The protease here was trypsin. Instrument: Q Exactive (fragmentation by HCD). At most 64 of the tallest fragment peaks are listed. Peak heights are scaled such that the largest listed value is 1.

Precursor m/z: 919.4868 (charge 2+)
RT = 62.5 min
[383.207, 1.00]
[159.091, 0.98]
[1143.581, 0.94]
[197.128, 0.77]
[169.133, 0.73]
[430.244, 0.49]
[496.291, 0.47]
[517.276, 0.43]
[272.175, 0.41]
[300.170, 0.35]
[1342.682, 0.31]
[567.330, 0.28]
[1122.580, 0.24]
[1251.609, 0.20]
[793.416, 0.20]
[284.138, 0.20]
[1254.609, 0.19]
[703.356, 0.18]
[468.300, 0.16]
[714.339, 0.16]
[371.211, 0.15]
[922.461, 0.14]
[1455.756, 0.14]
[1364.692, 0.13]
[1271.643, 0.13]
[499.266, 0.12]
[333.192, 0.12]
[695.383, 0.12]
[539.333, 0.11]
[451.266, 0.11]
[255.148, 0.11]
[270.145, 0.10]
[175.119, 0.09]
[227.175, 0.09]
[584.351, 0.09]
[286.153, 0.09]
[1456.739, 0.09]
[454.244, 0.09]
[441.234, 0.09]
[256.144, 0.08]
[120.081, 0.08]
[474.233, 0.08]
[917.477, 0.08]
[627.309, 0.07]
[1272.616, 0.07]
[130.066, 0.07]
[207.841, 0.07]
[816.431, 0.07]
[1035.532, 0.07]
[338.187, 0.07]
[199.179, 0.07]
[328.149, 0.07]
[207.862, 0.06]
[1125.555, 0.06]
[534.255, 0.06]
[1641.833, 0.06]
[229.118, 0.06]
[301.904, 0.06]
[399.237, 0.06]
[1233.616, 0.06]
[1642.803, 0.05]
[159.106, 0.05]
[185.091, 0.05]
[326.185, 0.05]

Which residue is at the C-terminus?
Lysine (K)

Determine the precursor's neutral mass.
1836.959 Da, i.e. (m/z − 1.00728) × 2.

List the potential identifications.
PVWLAQPETLWSPWK (confident, 99%)

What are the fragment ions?
159.091 is W immonium | 169.133 is a2 | 185.091 is internal SP | 197.128 is b2 | 256.144 is internal PW-CO | 272.175 is internal WL-CO | 284.138 is internal PW | 286.153 is internal VW | 300.170 is internal WL | 328.149 is internal PET | 333.192 is y2 | 383.207 is b3 | 399.237 is internal VWL | 430.244 is y3 | 441.234 is internal PETL | 496.291 is b4 | 499.266 is y4-H2O | 517.276 is y4 | 539.333 is a5 | 567.330 is b5 | 627.309 is y10-H2O^2+ | 695.383 is b6 | 703.356 is y5 | 816.431 is y6 | 917.477 is y7 | 1125.555 is y9-H2O | 1143.581 is y9 | 1254.609 is y10-NH3 | 1271.643 is y10 | 1342.682 is y11 | 1455.756 is y12 | 1641.833 is y13

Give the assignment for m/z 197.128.
It is b2 at m/z 197.128: the first 2 residues (PV), charge 1+.

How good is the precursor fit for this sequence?
By calculation the m/z is 919.4854, which means an error of +1.5 ppm.